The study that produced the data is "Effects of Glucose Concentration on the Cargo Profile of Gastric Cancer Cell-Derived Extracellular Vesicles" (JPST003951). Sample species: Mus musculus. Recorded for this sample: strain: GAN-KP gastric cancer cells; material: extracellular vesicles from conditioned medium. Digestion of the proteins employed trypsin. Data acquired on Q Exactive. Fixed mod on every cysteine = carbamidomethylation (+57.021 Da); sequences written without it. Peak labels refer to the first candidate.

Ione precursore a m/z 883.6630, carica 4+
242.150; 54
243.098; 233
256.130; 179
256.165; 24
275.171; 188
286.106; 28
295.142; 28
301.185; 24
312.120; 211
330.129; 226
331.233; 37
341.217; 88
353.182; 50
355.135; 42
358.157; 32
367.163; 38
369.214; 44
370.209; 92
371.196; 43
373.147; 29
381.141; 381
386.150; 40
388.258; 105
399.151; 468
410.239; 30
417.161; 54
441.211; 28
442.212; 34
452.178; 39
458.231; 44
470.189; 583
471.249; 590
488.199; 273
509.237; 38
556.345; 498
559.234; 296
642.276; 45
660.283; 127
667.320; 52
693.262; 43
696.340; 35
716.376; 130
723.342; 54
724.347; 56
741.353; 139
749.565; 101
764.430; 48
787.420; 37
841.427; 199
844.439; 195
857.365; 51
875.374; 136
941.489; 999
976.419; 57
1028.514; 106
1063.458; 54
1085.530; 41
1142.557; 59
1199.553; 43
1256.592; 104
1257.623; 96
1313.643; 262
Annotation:
- y3 +GAK, 275.171
- y4 +L, 388.258
- y6 +PA, 556.345
- y7 +C, 716.376
- y8 +A, 787.420
- y9 +G, 844.439
- y10 +P, 941.489
- y10++, 471.249
- y11 +S, 1028.514
- y12 +G, 1085.530
- y13 +G, 1142.557
- y15 +GG, 1256.592
- y16 +G, 1313.643
- y20++, 841.427
- b2 +(ac)-AE, 243.098
- b3 +S, 330.129
- b4 +S, 417.161
- b5 +A, 488.199
- b6 +A, 559.234
- b7 +T, 660.283
- b9 +QS, 875.374
- b3-H2O, 312.120
- b4-H2O, 399.151
- b5-H2O, 470.189
- b7-H2O, 642.276
- b9-H2O, 857.365
- internal ALG, 242.150
- internal PSA, 256.130
- internal PSAL, 369.214
- internal PGAC, 386.150
- internal PALGA, 410.239
- internal CPAL, 442.212
Likeliest peptide: (ac)-AESSAATQSPSVSSSSSGAEPSALGGGGGSPGACPALGAK
Match probability: 99%
PTMs: acetylation on the N-terminus
Elemental formula: C142H231N43O60S
Monoisotopic mass: 3530.6067 Da
Error: +4.6 ppm
Protein: Reticulon-3 (Rtn3, Q9ES97)
Species: Mus musculus
Precursor neutral mass: 3530.623 Da